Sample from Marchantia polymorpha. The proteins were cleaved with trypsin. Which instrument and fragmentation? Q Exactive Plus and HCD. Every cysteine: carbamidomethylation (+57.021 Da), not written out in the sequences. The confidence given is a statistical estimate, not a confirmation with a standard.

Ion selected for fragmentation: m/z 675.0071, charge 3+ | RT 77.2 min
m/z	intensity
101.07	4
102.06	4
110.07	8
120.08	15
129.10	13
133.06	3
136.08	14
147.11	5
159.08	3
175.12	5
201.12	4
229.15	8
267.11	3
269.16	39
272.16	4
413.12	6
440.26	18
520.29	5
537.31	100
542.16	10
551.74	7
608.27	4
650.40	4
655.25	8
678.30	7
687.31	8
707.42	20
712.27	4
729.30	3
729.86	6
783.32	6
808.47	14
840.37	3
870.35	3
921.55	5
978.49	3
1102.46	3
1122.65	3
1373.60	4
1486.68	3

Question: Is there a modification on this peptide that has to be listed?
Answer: No modification to report.

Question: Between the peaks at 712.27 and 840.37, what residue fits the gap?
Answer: The interval measures 128.10 and matches lysine (K), residue mass 128.09.

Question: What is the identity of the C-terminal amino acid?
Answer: R (arginine).

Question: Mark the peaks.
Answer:
ion	m/z
y1	175.12
y4	440.26
y5	537.31
y5^2	269.16
y6	650.40
y7	707.42
y8	808.47
y9	921.55
b3	413.12
b4	542.16
b5	655.25
b6	712.27
b7	840.37
b9	1102.46
b9^2	551.74
b10^2	608.27
b12^2	687.31
y5-17	520.29
b12-18^2	678.30
TG internal	159.08
HE internal	267.11
immonium E	102.06
immonium H	110.07
immonium F	120.08

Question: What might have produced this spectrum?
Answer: DCHELGKFDLTGIPPAPR (confident)

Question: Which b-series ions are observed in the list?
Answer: b3, b4, b5, b6, b7, b9, b10 and b12.

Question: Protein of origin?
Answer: Uncharacterized protein (AXG93_4324s1140, A0A176VZV9), residues 478 to 495.

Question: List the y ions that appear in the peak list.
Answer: y1, y4, y5, y6, y7, y8 and y9.